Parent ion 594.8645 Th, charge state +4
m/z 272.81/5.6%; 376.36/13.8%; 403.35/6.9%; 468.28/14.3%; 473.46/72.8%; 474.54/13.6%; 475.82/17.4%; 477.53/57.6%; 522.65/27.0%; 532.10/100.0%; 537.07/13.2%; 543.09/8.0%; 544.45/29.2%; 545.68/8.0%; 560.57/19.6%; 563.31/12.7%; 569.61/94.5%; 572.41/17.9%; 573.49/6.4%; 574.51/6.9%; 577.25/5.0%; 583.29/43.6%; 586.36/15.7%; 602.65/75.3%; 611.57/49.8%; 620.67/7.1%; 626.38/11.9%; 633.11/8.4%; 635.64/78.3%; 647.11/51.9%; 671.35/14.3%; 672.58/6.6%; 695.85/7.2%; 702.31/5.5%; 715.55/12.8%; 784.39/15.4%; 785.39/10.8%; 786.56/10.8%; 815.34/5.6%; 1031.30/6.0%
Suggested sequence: [TMT6plex]-DIK[TMT6plex]PAATHHYLVVPK[TMT6plex]
How sure: 99%
Mods: a TMT 6/10/11-plex tag on the N-terminus, a TMT 6/10/11-plex tag on K3 and a TMT 6/10/11-plex tag on K15
Chemical formula: C103[13C]12H185N24[15N]3O26
Calculated mass: 2375.4298 Da
Error: -0.4 ppm
Intensity explained: 70%
Backbone bonds with an ion: 9 of 14
Neutral mass: 2375.429 Da
Interpreted peaks: y1 376.36, y2 473.46, y2 M+1 474.54, b9+++ 477.53, b10+++ 532.10, y7++ 543.09, b11+++ or b7-H2O++ 569.61, y3 572.41, y3 M+1 573.49, b12+++ 602.65, y8++ 611.57, b13+++ 635.64, b8++ 647.11, y4 671.35, b9++ 715.55, y5 784.39, b3 815.34

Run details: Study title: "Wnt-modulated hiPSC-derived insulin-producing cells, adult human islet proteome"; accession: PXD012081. Sample from Homo sapiens. The protease here was trypsin. The instrument in this experiment was Orbitrap Fusion; ions were fragmented by CID. The fragment scans are low resolution (about ±0.5 m/z).